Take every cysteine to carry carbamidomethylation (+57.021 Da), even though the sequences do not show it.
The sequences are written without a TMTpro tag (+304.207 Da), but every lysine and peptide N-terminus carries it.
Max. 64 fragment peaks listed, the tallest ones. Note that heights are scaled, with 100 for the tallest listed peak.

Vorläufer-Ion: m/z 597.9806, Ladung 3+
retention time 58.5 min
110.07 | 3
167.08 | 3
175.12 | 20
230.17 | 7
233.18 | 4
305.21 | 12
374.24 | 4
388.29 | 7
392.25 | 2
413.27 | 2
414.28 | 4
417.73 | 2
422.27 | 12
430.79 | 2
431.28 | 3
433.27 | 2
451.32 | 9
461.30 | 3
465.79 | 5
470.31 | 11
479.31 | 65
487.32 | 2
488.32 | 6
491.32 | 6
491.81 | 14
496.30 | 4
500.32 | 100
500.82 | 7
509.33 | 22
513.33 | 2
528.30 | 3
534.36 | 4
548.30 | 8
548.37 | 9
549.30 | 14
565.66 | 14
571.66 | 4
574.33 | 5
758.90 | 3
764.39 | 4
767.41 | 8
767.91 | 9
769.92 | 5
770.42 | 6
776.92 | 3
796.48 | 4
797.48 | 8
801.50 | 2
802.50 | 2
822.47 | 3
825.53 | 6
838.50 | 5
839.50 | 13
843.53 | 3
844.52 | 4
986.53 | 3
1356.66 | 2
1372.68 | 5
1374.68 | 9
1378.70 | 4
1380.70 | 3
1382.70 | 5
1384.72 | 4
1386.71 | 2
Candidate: QDFS[+79.9663]PERPK 90%
Modifications: phosphorylation on S4; Formula: C64[13C]14H125N16[15N]4O25P; Theoretical neutral mass: 1790.9213 Da; Precursor mass error: -0.8 ppm; Intensity explained: 9%; Backbone bonds with an ion: 5 of 8; Protein match: Actin remodeling regulator NHS (NHS, Q6T4R5); Neutral mass: 1790.920 Da
Assigned peaks: 451.32 y1; 548.37 y2; 465.79 y5 2+; 433.27 b1; 548.30 b2; 764.39 b4-H3PO4; 305.21 intact tag

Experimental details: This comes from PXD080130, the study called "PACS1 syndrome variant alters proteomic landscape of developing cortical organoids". The sample material stems from Homo sapiens. Recorded for this sample: material: cortical organoids. The peptides result from digestion with trypsin. Spectra were recorded on Orbitrap Fusion Lumos using HCD fragmentation.